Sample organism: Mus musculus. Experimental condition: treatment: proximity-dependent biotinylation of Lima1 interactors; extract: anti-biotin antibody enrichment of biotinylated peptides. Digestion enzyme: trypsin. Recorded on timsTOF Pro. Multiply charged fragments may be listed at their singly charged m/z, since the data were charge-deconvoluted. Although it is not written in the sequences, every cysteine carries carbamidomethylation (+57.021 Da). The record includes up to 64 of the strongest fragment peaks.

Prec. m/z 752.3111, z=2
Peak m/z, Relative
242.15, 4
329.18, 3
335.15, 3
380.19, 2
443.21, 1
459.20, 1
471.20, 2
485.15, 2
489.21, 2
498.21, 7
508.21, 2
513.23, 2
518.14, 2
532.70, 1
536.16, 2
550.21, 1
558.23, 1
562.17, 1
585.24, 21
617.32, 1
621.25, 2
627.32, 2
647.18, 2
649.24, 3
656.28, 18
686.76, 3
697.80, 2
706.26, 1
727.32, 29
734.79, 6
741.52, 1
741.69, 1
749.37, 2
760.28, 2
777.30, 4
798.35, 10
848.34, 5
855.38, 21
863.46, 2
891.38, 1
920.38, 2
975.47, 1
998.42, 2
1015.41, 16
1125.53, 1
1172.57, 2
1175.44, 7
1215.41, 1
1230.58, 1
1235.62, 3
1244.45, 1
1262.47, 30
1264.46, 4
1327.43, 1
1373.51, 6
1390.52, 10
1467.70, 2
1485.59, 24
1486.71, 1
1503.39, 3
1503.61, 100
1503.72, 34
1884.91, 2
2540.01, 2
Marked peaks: 242.15: b2, 329.18: b3, 335.15: y2, 471.20: b4-H2O, 489.21: b4, 498.21: y3, 508.21: y9++, 536.16: QSCC internal, 585.24: y4, 621.25: a5, 649.24: b5, 656.28: y5, 686.76: y12-H2O++, 706.26: b6, 727.32: y6, 760.28: b7-NH3, 777.30: b7, 798.35: y7, 848.34: b8, 855.38: y8, 1015.41: y9, 1175.44: y10, 1244.45: y11-H2O, 1262.47: y11, 1373.51: y12-NH3, 1390.52: y12, 1503.61: precursor
Match: LQSCCGAAASYCR (99%)
Elemental formula: C58H94N20O21S3
Mass error: +0.8 ppm
Share of listed intensity explained: 72%
Source protein: Speckle targeted PIP5K1A-regulated poly(A) polymerase (Tut1, Q8R3F9)
Location: 566-578
Protein's organism: Mus musculus
Neutral mass: 1502.608 Da
Order not fixed by the main ion series: C12-R13